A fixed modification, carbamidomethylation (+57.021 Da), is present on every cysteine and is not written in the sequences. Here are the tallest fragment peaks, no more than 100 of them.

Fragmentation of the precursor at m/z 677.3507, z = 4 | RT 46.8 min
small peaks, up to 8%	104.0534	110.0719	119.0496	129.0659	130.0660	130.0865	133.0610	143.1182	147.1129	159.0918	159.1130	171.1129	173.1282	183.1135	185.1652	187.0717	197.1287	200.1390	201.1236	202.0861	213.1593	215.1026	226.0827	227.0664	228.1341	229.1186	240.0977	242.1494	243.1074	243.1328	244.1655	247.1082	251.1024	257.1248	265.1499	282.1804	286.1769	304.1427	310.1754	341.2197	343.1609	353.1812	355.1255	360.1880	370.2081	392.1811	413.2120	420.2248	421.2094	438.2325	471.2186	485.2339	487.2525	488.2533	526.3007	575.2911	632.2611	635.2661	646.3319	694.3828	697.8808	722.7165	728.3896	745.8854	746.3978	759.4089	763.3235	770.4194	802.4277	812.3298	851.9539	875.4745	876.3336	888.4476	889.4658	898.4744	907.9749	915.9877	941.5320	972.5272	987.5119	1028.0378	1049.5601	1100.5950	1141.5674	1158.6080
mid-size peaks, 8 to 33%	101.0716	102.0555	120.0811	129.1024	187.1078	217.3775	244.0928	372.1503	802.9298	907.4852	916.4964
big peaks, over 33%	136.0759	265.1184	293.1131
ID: YEVDQQIQVLM(ox)DKLVELAHQYK
Posterior probability: 0.99
Elemental formula: C121H192N30O38S | Error: +0.1 ppm | Explained intensity: 73% | Observed mass: 2705.374 Da
Identified fragments: imm. Q (101.0716), imm. E (102.0555), imm. M (104.0534), imm. H (110.0719), y(1)-H2O (129.1024), y(1)-NH3 (130.0865), imm. Y (136.0759), y(1) (147.1129), int(VL-CO) (185.1652), int(VD-CO) (187.1078), int(QV-CO) (200.1390), int(EV-CO) (201.1236), int(VL) (213.1593), int(VD) (215.1026), int(QV) (228.1341), int(EV) (229.1186), int(QI) (242.1494), int(EL) (243.1328), int(DQ) (244.0928), int(QQ) (257.1248), a(2) (265.1184), b(2) (293.1131), y(2) (310.1754), int(IQV) (341.2197), int(VDQ) (343.1609), int(QQI) (370.2081), int(DQQ) (372.1503), b(3) (392.1811), y(3)-H2O (420.2248), y(3)-NH3 (421.2094), y(3) (438.2325), int(VDQQ) (471.2186), int(DQQI) (485.2339), int(QVLM(ox)) (488.2533), y(4) (575.2911), b(5) (635.2661), y(5) (646.3319), y(12)²⁺ (745.8854), y(6) (759.4089), b(6) (763.3235), y(13)²⁺ (802.4277), y(13)²⁺ 13C (802.9298), y(14)²⁺ (851.9539), y(7) (888.4476), y(15)-NH3²⁺ (907.4852), y(15)²⁺ (915.9877), y(15)²⁺ 13C (916.4964), y(16)²⁺ (972.5272), y(8) (987.5119), y(17)-NH3²⁺ (1028.0378), y(9) (1100.5950)

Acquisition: The sample originates from Homo sapiens. The sample: material: HDL from plasma; clinical group: hemodialysis, non-diabetic. Digestion enzyme: trypsin. MS/MS acquired on Q Exactive.